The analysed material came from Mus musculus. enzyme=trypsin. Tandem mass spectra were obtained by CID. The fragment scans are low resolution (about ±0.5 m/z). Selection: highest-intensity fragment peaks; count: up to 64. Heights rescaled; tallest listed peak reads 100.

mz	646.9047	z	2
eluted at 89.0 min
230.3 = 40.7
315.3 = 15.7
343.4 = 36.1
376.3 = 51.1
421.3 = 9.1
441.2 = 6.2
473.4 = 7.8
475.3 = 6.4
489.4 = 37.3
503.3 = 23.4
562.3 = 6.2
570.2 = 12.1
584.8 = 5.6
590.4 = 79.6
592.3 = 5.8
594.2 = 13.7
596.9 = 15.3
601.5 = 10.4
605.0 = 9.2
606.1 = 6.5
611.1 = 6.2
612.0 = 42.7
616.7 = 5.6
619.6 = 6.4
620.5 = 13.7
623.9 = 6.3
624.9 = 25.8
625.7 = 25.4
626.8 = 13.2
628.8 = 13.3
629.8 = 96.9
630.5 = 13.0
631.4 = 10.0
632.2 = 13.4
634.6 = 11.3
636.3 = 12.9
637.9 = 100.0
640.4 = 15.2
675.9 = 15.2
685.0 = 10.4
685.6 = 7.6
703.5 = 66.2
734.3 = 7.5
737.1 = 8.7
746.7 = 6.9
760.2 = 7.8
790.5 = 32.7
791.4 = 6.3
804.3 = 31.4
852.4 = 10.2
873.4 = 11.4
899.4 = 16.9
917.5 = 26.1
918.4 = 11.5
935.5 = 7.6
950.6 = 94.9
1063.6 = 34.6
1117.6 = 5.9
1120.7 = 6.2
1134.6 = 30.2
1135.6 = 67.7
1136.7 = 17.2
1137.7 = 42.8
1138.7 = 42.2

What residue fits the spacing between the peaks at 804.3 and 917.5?
Subtraction gives 113.2, which matches the residue mass of leucine or isoleucine (L/I) (113.1).

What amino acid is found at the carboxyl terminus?
It is lysine (K).

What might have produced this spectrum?
(tmt)-LC(cam)SLTLK(tmt) 0.99

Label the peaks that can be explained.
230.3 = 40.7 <n/a>
315.3 = 15.7 <a1>
343.4 = 36.1 <b1>
376.3 = 51.1 <y1>
421.3 = 9.1 <n/a>
441.2 = 6.2 <n/a>
473.4 = 7.8 <n/a>
475.3 = 6.4 <a2>
489.4 = 37.3 <y2>
503.3 = 23.4 <b2>
562.3 = 6.2 <a3>
570.2 = 12.1 <n/a>
584.8 = 5.6 <n/a>
590.4 = 79.6 <b3 or y3>
592.3 = 5.8 <n/a>
594.2 = 13.7 <n/a>
596.9 = 15.3 <n/a>
601.5 = 10.4 <n/a>
605.0 = 9.2 <n/a>
606.1 = 6.5 <n/a>
611.1 = 6.2 <n/a>
612.0 = 42.7 <n/a>
616.7 = 5.6 <n/a>
619.6 = 6.4 <n/a>
620.5 = 13.7 <n/a>
623.9 = 6.3 <n/a>
624.9 = 25.8 <n/a>
625.7 = 25.4 <n/a>
626.8 = 13.2 <n/a>
628.8 = 13.3 <n/a>
629.8 = 96.9 <n/a>
630.5 = 13.0 <n/a>
631.4 = 10.0 <n/a>
632.2 = 13.4 <n/a>
634.6 = 11.3 <n/a>
636.3 = 12.9 <n/a>
637.9 = 100.0 <precursor-H2O²⁺>
640.4 = 15.2 <n/a>
675.9 = 15.2 <n/a>
685.0 = 10.4 <n/a>
685.6 = 7.6 <n/a>
703.5 = 66.2 <y4>
734.3 = 7.5 <n/a>
737.1 = 8.7 <n/a>
746.7 = 6.9 <n/a>
760.2 = 7.8 <n/a>
790.5 = 32.7 <y5>
791.4 = 6.3 <y5 iso1>
804.3 = 31.4 <b5>
852.4 = 10.2 <n/a>
873.4 = 11.4 <n/a>
899.4 = 16.9 <n/a>
917.5 = 26.1 <b6>
918.4 = 11.5 <b6 iso1>
935.5 = 7.6 <n/a>
950.6 = 94.9 <y6>
1063.6 = 34.6 <n/a>
1117.6 = 5.9 <n/a>
1120.7 = 6.2 <n/a>
1134.6 = 30.2 <n/a>
1135.6 = 67.7 <n/a>
1136.7 = 17.2 <n/a>
1137.7 = 42.8 <n/a>
1138.7 = 42.2 <n/a>

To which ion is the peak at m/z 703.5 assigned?
m/z 703.5: y4, the last 4 residues (LTLK), charge 1+.

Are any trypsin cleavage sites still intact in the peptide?
No site was missed.